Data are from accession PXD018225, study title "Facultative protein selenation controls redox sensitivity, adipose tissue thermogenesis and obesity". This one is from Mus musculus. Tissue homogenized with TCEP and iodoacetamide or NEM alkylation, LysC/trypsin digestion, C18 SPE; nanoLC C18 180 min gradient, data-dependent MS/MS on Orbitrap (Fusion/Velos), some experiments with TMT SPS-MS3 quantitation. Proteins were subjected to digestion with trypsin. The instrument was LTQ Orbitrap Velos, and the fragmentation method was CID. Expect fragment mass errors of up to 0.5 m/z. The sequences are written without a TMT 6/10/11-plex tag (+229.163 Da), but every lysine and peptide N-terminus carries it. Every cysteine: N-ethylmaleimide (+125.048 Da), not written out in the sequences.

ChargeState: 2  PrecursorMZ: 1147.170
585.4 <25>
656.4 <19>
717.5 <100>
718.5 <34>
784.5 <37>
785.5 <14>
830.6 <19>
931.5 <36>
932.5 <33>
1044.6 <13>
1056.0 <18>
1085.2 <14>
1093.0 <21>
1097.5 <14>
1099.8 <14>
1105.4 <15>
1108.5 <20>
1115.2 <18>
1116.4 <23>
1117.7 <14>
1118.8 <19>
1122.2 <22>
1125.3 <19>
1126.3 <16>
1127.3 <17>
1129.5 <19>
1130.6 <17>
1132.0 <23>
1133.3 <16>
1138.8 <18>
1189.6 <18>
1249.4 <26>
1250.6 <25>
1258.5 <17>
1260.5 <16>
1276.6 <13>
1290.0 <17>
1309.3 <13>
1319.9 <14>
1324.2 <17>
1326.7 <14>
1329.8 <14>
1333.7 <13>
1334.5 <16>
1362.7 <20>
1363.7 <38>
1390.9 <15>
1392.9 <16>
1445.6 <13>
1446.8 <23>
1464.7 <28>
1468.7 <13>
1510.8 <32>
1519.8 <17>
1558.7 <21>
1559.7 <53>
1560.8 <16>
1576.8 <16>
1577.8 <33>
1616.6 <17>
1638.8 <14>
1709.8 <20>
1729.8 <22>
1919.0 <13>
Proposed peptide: ELLAQFSSGSLTLPMLK [near certain]
PTMs: only the fixed ones
Elemental formula: C99[13C]8H179N21[15N]2O29S
Calculated mass: 2292.3169 Da
Intensity explained: 29%
Cleavages seen: 7 of 16
Protein match: Epiplakin (Eppk1, Q8R0W0)
Species: Mus musculus
Precursor neutral mass: 2292.325 Da
Stretches of unproven order: E1-L3, F6-S8, G9-S10, L11-T12, P14-K17
Explained peaks: b3 585.4; b4 656.4; y4 717.5; y4 isotope 718.5; b5 784.5; b5 isotope 785.5; y5 830.6; y6 or b6 931.5; y7 1044.6; b8 1105.4; y11 or b11 1362.7; b12-NH3 1446.8; b13-H2O 1558.7; b13 1576.8